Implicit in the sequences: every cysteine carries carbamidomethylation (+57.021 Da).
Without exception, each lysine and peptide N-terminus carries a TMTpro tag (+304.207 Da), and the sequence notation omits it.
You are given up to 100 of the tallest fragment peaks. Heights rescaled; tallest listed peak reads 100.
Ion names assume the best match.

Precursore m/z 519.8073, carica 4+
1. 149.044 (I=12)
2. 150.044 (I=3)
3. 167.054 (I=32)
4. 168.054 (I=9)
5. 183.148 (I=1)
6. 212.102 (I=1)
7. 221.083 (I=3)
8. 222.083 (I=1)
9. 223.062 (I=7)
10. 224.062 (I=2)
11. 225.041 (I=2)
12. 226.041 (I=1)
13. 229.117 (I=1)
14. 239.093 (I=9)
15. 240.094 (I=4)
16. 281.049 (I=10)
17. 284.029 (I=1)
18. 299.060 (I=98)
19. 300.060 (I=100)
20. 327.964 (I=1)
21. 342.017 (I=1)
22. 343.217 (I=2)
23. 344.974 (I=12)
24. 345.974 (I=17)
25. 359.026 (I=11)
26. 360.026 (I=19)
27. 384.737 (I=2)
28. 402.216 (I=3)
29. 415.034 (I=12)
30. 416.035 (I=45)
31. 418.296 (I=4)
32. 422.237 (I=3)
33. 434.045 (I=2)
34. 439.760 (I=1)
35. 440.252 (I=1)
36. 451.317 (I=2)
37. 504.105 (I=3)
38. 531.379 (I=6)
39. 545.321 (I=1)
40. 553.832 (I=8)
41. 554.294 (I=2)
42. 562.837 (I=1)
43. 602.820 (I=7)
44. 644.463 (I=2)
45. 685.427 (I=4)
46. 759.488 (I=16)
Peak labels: 451.32 -> y1 | 685.43 -> y3 | 343.22 -> y3++ | 554.29 -> y6++ | 602.82 -> y7++ | 402.22 -> y7+++ | 418.30 -> b1 | 531.38 -> b2 | 644.46 -> b3 | 759.49 -> b4 | 384.74 -> y4-H3PO4++ | 553.83 -> y7-H3PO4++
Hits:
1. LLLDIPLQT[Phospho]PHK (90%)
Calculated monoisotopic mass: 2075.2041 Da; Mass error: -1.9 ppm; Intensity explained: 12%; Observed mass: 2075.200 Da

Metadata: Phosphoproteomics runs (pSer/pThr/pTyr) of TMT-labelled multiplexed samples, acquired in several TMT batches, each fractionated before LC-MS. Recorded for this sample: fraction: 1. The protease here was trypsin. Fragmented by HCD.